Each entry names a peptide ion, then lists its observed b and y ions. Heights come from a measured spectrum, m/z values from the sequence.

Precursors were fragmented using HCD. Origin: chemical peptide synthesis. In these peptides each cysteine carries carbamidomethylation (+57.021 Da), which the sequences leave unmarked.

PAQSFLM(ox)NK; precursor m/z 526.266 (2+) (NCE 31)
(147.113) 65 y1
(169.097) 100 b2
(261.156) 61 y2
(297.156) 41 b3
(384.188) 11 b4
(408.191) 30 y3
(442.221) 1 y7++
(531.256) 4 b5
(644.340) 15 b6
(668.344) 31 y5
(755.376) 30 y6
(883.434) 11 y7
(954.471) 62 y8

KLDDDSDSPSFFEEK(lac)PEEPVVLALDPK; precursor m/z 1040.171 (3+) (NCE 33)
(147.113) 12 y1
(244.166) 86 y2
(357.213) 7 b3
(359.193) 11 y3
(472.277) 6 y4
(543.314) 16 y5
(587.267) 6 b5
(653.866) 8 y12++
(656.398) 22 y6
(755.466) 6 y7
(789.326) 17 b7
(876.358) 26 b8
(951.587) 48 y9
(1060.443) 11 b10
(1080.630) 12 y10
(1207.511) 28 b11
(1209.672) 8 y11
(1306.725) 100 y12
(1354.580) 17 b12
(1483.622) 7 b13
(1506.841) 7 y13
(1612.665) 15 b14
(1812.781) 8 b15

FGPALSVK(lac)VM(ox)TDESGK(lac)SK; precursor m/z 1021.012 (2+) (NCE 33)
(147.113) 12 y1
(234.145) 29 y2
(302.150) 51 b3
(373.187) 100 b4
(434.261) 14 y3
(486.271) 34 b5
(486.282) 34 b9++
(491.282) 49 y4
(573.303) 18 b6
(578.314) 57 y5
(707.357) 52 y6
(822.384) 33 y7
(872.488) 10 b8
(923.432) 66 y8
(1070.467) 65 y9
(1169.535) 75 y10
(1369.651) 89 y11
(1468.720) 28 y12
(1555.752) 69 y13
(1668.836) 14 y14

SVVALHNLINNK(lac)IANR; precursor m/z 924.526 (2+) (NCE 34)
(175.119) 31 y1
(187.108) 36 b2
(286.176) 61 b3
(289.162) 8 y2
(357.213) 57 b4
(360.199) 24 y3
(470.297) 9 b5
(473.283) 13 y4
(607.356) 19 b6
(673.399) 8 y5
(689.881) 29 y11++
(721.399) 19 b7
(746.423) 7 y12++
(781.942) 6 y13++
(787.442) 11 y6
(831.476) 7 y14++
(834.483) 13 b8
(901.485) 45 y7
(947.567) 8 b9
(1014.569) 47 y8
(1127.653) 51 y9
(1175.653) 4 b11
(1241.696) 100 y10
(1378.755) 77 y11
(1488.853) 3 b13
(1491.839) 18 y12
(1562.876) 14 y13
(1661.945) 4 y14

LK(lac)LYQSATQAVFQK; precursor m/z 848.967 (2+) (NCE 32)
(147.113) 14 y1
(275.171) 4 y2
(314.207) 100 b2
(411.229) 1 y7++
(422.240) 19 y3
(427.292) 30 b3
(489.269) 3 b8++
(490.264) 4 y9++
(521.308) 10 y4
(554.293) 1 y10++
(590.355) 10 b4
(592.345) 7 y5
(635.825) 3 y11++
(692.367) 4 y12++
(718.413) 3 b5
(720.404) 6 y6
(775.914) 1 b13++
(805.445) 1 b6
(821.452) 11 y7
(876.483) 1 b7
(892.489) 9 y8
(977.530) 1 b8
(979.521) 19 y9
(1107.579) 12 y10
(1176.626) 3 b10
(1270.643) 22 y11
(1383.727) 12 y12

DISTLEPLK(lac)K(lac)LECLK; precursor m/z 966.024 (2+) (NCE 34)
(147.113) 18 y1
(229.118) 100 b2
(260.197) 12 y2
(316.150) 16 b3
(417.198) 23 b4
(530.282) 9 b5
(659.325) 5 b6

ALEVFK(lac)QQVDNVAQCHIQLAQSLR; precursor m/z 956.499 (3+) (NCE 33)
(175.119) 48 y1
(185.128) 86 b2
(314.171) 100 b3
(375.235) 16 y3
(413.239) 20 b4
(503.294) 18 y4
(574.331) 22 y5
(687.415) 18 y6
(722.378) 11 b12++
(815.473) 64 y7
(928.557) 32 y8
(1065.616) 32 y9

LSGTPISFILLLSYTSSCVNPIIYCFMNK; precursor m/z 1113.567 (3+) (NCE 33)
(147.113) 98 y1
(201.123) 28 b2
(258.145) 49 b3
(359.193) 31 b4
(456.245) 78 b5
(569.329) 35 b6
(656.361) 100 b7

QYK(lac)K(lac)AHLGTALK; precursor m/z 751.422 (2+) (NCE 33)
(147.113) 66 y1
(260.197) 32 y2
(292.129) 15 b2
(331.234) 24 y3
(432.282) 15 y4
(489.303) 60 y5
(492.245) 46 b3
(505.803) 14 y9++
(602.387) 46 y6
(605.861) 38 y10++
(678.370) 7 b11++
(687.393) 21 y11++
(692.361) 5 b4
(739.446) 68 y7
(810.483) 100 y8
(900.457) 10 b6
(1010.599) 85 y9
(1013.541) 7 b7
(1210.715) 57 y10
(1242.648) 8 b10
(1355.732) 8 b11
(1373.779) 5 y11

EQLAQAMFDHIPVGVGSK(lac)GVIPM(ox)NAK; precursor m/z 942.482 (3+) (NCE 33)
(147.113) 8 y1
(218.150) 4 y2
(258.108) 38 b2
(332.193) 10 y3
(371.193) 10 b3
(442.230) 4 b4
(479.228) 3 y4
(570.288) 3 b5
(576.281) 100 y5
(641.325) 4 b6
(689.365) 21 y6
(788.433) 4 y7
(845.455) 39 y8
(1045.571) 7 y9
(1132.603) 7 y10
(1171.520) 10 b10
(1189.625) 11 y11
(1192.609) 5 y22++
(1284.604) 12 b11
(1345.714) 5 y13
(1444.783) 3 y14
(1480.725) 3 b13
(1541.836) 22 y15
(1636.815) 3 b15

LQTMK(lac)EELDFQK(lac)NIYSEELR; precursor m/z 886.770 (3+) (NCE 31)
(175.119) 17 y1
(242.150) 61 b2
(288.203) 7 y2
(343.198) 28 b3
(417.246) 47 y3
(474.238) 7 b4
(633.320) 46 y5
(796.384) 100 y6
(818.400) 9 b12++
(909.468) 9 y7
(1023.511) 18 y8
(1223.627) 14 y9

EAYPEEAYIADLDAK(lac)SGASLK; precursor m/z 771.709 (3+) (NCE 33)
(147.113) 17 y1
(201.087) 30 b2
(260.197) 14 y2
(347.229) 34 y3
(364.150) 14 b3
(417.240) 3 y8++
(418.266) 10 y4
(475.287) 36 y5
(531.295) 3 y10++
(562.320) 91 y6
(590.246) 50 b5
(719.288) 10 b6
(762.436) 50 y7
(790.325) 45 b7
(833.473) 58 y8
(948.500) 100 y9
(953.389) 37 b8
(1061.584) 24 y10
(1066.473) 10 b9
(1176.611) 38 y11
(1247.648) 50 y12
(1252.537) 7 b11
(1360.732) 9 y13
(1523.795) 5 y14

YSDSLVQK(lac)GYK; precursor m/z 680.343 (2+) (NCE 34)
(147.113) 19 y1
(251.103) 32 b2
(310.176) 9 y2
(348.190) 5 y5++
(366.130) 12 b3
(367.198) 28 y3
(453.162) 9 b4
(454.266) 2 y7++
(566.246) 5 b5
(567.314) 54 y4
(695.372) 53 y5
(794.441) 100 y6
(907.525) 34 y7
(994.557) 36 y8
(1109.584) 65 y9
(1196.616) 56 y10

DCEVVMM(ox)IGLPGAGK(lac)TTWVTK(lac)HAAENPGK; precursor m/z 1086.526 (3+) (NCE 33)
(147.113) 47 y1
(204.134) 18 y2
(301.187) 85 y3
(415.230) 36 y4
(544.273) 14 y5
(615.310) 15 y6
(686.347) 45 y7
(823.406) 41 y8
(970.497) 22 y17++
(1047.534) 100 y19++
(1124.569) 44 y10
(1223.638) 36 y11
(1409.717) 26 y12
(1510.765) 20 y13
(1611.812) 19 y14